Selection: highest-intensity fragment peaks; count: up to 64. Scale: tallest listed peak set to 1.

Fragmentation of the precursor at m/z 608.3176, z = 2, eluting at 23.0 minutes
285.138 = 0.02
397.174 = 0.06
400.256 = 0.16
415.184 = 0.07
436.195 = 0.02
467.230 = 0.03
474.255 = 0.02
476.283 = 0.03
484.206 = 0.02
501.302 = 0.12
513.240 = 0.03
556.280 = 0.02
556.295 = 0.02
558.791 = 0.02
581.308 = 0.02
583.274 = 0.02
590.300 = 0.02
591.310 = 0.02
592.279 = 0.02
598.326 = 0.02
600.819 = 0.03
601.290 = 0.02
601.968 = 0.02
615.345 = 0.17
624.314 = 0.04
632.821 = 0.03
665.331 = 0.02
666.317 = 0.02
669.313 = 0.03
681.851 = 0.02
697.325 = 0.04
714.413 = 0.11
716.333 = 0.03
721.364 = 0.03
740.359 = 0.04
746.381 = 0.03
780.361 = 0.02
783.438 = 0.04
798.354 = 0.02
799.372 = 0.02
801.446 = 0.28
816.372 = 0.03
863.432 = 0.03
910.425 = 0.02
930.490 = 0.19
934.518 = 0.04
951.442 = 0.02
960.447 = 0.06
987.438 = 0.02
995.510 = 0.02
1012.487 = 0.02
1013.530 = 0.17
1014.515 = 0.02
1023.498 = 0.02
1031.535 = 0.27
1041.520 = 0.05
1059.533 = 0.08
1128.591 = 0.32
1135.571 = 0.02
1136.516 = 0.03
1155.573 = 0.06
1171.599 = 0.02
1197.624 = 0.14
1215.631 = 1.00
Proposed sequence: SPTESVNTPVGK (prob. 0.99)
PTMs: none; Chemical formula: C51H86N14O20; Mass error: +5.2 ppm; Matched intensity: 48%; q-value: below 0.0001; Organism: Homo sapiens; Residues whose order the peaks leave open: P9-V10, G11-K12
Ions assigned:
y11: 1128.59
y8: 801.45
y10: 1031.54
y9: 930.49
y6: 615.35
y10-H2O: 1013.53
y4: 400.26
y5: 501.30
y7: 714.41
b4: 415.18
b4-H2O: 397.17
y8-H2O: 783.44
b8: 816.37
b6-H2O: 583.27
y10-NH3: 1014.52
b10: 1012.49
b5-H2O: 484.21
y11-NH3²⁺: 556.28
y6-NH3: 598.33
b8-H2O: 798.35

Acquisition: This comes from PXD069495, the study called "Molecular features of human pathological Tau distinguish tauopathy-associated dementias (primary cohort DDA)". Organism(s): Homo sapiens. The sample: material: cerebral cortex; clinical group: chronic traumatic encephalopathy; extract: sarkosyl-insoluble fraction. The peptides come from proteins digested with trypsin. Instrument = timsTOF Pro.